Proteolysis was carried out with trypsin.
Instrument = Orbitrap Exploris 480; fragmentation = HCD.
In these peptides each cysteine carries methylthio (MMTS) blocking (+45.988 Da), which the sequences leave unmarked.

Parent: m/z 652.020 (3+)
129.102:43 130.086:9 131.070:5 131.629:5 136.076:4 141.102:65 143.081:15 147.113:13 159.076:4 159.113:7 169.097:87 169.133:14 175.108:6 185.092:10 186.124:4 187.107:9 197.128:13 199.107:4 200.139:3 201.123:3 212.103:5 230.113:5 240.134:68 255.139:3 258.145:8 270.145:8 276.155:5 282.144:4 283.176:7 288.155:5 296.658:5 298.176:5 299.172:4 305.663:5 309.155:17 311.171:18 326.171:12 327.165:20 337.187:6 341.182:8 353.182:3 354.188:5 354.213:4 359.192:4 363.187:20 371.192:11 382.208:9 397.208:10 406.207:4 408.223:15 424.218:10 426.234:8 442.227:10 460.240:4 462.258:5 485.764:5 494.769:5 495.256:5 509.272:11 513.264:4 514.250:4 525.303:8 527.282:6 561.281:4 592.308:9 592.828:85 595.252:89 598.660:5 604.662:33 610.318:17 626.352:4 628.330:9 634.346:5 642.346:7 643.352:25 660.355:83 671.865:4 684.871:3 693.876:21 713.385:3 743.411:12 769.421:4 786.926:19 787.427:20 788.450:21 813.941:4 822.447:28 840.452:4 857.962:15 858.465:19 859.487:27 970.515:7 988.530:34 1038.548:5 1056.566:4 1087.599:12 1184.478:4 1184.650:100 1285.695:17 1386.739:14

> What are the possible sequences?
* AAPAASVTTPVEAKPTVSEK [secure]

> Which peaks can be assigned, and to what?
129.102 (y1-H2O+); 130.086 (y1-NH3+); 141.102 (int(AP-CO)); 143.081 (b2+); 147.113 (y1+); 159.076 (int(AS)); 159.113 (int(SV-CO)); 169.097 (int(AP)); 169.133 (int(PV-CO)); 187.107 (int(SV)); 197.128 (int(PV)); 199.107 (int(TP)); 200.139 (int(AK)); 201.123 (int(VT)); 212.103 (int(AAS-H2O)); 230.113 (int(AAS)); 240.134 (b3+); 258.145 (y2-H2O+); 270.145 (int(SVT-H2O)); 276.155 (y2+); 283.176 (a4+); 288.155 (int(SVT)); 298.176 (int(TPV)); 311.171 (b4+); 326.171 (int(PVE)); 327.165 (int(PAAS)); 354.213 (a5+); 359.192 (int(ASVT)); 363.187 (y3+); 382.208 (b5+); 397.208 (int(PVEA)); 426.234 (int(EAKP)); 462.258 (y4+); 485.764 (y9-H2O++); 494.769 (y9++); 514.250 (int(PTVSE)); 525.303 (int(PVEAK)); 527.282 (int(PAASVT)); 592.828 (y11++); 604.662 (y18+++); 634.346 (y12-H2O++); 642.346 (y6-H2O+); 643.352 (y12++); 660.355 (y6+); 684.871 (y13-H2O++); 693.876 (y13++); 743.411 (y14++); 786.926 (y15++); 787.427 (b17-H2O++); 788.450 (y7+); 822.447 (y16++); 857.962 (y17++); 858.465 (y17++ iso1); 859.487 (y8+); 970.515 (y9-H2O+); 988.530 (y9+); 1087.599 (y10+); 1184.650 (y11+); 1285.695 (y12+); 1386.739 (y13+)